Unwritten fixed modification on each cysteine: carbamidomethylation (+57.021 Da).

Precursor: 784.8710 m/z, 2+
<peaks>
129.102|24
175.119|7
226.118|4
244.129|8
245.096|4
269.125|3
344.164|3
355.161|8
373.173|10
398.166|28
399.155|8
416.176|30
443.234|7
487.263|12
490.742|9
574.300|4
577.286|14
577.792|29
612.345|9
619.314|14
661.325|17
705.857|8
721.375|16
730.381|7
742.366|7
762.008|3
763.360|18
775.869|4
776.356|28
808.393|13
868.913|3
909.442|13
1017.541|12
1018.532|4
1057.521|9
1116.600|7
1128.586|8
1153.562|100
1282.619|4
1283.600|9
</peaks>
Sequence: [Carbamyl]-DKEPFTFSSPASGR
Confidence: 99%
Competing matches: none found
Intensity explained: 56%
Order taken from the database: P4-F5, P10-G13
Peak labels: y(11) = 1153.562 | b(3) = 416.176 | precursor-NH3 2+ = 776.356 | b(3)-H2O = 398.166 | y(7) = 661.325 | y(11) 2+ = 577.286 | y(8) = 808.393 | y(9) = 909.442 | y(5) = 487.263 | b(3)-NH3 = 399.155 | y(13) 2+ = 705.857 | y(1) = 175.119 | y(6) = 574.300 | precursor-H2O 2+ = 775.869 | y(12) = 1282.619 | b(2)-H2O = 269.125

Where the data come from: The sample comes from Homo sapiens. Conditions of this sample: strain: U2OS; treatment: hydroxyurea; time: 2 h; extract: His10-SUMO-2 conjugate purification (denaturing). Enzyme used for proteolysis: trypsin. How were the ions fragmented? By HCD.